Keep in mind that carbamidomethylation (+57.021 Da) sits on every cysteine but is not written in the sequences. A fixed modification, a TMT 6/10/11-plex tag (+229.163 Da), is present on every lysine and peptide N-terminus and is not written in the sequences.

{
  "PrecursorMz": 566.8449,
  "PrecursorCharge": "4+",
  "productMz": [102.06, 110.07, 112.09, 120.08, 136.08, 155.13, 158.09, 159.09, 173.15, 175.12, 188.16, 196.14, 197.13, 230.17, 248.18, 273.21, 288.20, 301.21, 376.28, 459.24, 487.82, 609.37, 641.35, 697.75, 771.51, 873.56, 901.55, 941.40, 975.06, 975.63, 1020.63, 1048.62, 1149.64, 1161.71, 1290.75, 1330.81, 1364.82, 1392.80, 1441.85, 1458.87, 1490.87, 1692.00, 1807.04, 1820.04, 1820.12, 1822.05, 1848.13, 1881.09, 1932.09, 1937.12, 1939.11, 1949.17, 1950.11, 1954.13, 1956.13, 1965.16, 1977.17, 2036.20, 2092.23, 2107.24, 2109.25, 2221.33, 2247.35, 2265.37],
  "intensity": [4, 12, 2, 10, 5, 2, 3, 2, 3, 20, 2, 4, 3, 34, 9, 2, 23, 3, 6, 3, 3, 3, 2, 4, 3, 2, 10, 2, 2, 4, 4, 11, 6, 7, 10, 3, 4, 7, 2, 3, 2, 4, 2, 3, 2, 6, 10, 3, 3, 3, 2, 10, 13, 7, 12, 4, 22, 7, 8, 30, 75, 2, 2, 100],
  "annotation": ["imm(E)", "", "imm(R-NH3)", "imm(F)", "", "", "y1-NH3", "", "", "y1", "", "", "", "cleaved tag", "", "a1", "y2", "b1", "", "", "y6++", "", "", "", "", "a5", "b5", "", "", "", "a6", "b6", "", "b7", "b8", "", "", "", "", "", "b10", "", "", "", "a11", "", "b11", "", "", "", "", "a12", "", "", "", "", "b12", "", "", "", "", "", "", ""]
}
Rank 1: AGGKEFLETVKELR (confidence 0.99)
Modifications: only the fixed ones; Chemical formula: C94[13C]12H177N22[15N]3O28; Mass error: -0.2 ppm; Matched intensity: 34%; Backbone bonds with an ion: 9 of 13; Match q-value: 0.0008; Protein match: Core histone macro-H2A.2 (MACROH2A2, Q9P0M6); Protein positions: 236-249; Stretches of unproven order: G2-E5, T9-V10

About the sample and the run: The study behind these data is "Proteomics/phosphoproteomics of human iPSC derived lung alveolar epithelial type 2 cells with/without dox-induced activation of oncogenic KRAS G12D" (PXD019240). Sample species: Homo sapiens. The proteins were cleaved with trypsin. The instrument in this experiment was Q Exactive HF-X. Peaks come from MaxQuant's processed lists, in which most multiply charged fragments are given as 1+.